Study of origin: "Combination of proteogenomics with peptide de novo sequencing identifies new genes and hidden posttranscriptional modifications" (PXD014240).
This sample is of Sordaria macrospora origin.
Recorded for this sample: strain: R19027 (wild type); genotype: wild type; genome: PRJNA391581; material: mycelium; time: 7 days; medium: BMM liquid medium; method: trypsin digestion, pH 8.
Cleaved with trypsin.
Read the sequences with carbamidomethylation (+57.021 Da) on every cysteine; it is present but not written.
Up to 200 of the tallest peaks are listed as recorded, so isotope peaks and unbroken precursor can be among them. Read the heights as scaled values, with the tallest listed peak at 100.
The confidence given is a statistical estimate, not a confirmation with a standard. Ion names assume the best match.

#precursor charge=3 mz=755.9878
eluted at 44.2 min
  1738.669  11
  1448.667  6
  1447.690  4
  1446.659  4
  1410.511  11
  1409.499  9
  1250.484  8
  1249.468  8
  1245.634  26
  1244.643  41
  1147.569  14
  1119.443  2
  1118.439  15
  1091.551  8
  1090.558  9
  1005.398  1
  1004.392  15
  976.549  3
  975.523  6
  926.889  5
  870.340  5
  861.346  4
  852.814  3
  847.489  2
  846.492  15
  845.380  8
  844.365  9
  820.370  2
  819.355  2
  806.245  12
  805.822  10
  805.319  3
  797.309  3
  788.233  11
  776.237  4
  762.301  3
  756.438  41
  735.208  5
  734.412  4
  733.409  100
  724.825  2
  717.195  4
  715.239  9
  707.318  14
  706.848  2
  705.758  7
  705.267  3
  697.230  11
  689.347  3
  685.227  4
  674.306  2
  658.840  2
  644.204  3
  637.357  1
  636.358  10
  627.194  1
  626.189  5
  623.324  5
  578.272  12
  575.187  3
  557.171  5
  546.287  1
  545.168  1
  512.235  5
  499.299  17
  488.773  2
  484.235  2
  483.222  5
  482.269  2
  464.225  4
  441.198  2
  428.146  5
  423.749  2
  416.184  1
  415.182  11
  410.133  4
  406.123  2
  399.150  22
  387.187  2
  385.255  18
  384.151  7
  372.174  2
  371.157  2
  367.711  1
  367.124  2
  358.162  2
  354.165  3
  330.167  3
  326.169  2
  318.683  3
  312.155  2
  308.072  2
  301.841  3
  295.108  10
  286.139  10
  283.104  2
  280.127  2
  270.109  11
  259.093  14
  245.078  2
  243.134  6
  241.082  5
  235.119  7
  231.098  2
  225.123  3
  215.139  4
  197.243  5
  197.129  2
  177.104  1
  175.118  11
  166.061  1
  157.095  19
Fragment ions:
| m/z | ion |
|---|---|
| 157.10 | b2 |
| 175.12 | y1 |
| 286.14 | b3 |
| 312.16 | internal IES-H2O |
| 330.17 | internal IES |
| 354.17 | y6++ |
| 358.16 | internal VEE |
| 372.17 | internal EEI |
| 387.19 | a4 |
| 415.18 | b4 |
| 416.18 | b4 isotope |
| 464.23 | y4 |
| 578.27 | y5 |
| 705.27 | y11++ |
| 707.32 | y6 |
| 805.32 | y13++ |
| 844.37 | y7 |
| 861.35 | y14-NH3++ |
| 1004.39 | y8 |
| 1005.40 | y8 isotope |
| 1118.44 | y9 |
| 1119.44 | y9 isotope |
| 1249.47 | y10 |
| 1409.50 | y11 |
| 1410.51 | y11 isotope |
| 1738.67 | y14 |
Best candidate: GVEEIESLCMNCHENGMTR - strong, 90%
Mods: only the fixed ones | Elemental formula: C88H144N28O34S4 | Calculated monoisotopic mass: 2264.9283 Da | Precursor mass error: +5.9 ppm | Share of listed intensity explained: 23% | Cleavages seen: 14 of 18 | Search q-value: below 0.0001 | Source protein: Zinc finger ZPR1-type domain-containing protein (SMACR_06257, A0A8S8ZHM8) | Neutral mass: 2264.942 Da